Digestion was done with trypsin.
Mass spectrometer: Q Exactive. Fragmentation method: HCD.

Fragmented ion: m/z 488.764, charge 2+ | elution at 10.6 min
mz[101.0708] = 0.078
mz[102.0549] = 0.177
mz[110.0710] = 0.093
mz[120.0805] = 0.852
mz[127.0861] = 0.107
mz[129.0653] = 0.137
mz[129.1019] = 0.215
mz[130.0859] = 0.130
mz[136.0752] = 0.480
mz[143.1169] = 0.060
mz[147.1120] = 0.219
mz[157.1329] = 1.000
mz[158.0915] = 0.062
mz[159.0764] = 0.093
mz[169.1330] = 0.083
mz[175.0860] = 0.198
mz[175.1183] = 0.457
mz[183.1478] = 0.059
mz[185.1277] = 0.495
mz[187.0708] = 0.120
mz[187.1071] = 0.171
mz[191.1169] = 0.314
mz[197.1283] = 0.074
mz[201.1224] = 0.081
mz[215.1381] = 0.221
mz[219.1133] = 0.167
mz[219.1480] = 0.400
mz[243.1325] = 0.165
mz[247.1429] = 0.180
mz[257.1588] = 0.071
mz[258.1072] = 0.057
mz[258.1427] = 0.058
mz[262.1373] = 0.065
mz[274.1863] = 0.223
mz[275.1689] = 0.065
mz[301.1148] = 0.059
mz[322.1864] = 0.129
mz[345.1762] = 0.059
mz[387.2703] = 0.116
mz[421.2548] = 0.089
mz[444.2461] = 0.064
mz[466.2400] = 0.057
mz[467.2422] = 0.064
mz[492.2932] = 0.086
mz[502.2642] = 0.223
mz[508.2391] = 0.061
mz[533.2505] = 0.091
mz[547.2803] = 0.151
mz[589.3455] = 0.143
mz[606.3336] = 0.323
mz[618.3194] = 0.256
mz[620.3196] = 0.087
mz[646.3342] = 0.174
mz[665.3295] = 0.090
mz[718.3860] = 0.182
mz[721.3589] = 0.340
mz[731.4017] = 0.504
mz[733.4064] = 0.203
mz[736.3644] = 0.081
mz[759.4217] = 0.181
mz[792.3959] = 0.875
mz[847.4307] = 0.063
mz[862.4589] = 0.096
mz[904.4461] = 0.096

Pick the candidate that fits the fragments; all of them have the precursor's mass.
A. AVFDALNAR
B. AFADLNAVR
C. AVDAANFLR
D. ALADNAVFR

Candidate D: ALADNAVFR. Matched ions (b and y): 1 for A, 3 for B, 1 for C and 8 for D.

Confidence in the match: very strong
Assigned peaks: 120.0805: imm. F, 157.1329: a2, 158.0915: y1-NH3, 175.1183: y1, 185.1277: b2, 301.1148: int(ADN), 322.1864: y2, 421.2548: y3, 492.2932: y4, 606.3336: y5, 721.3589: y6, 792.3959: y7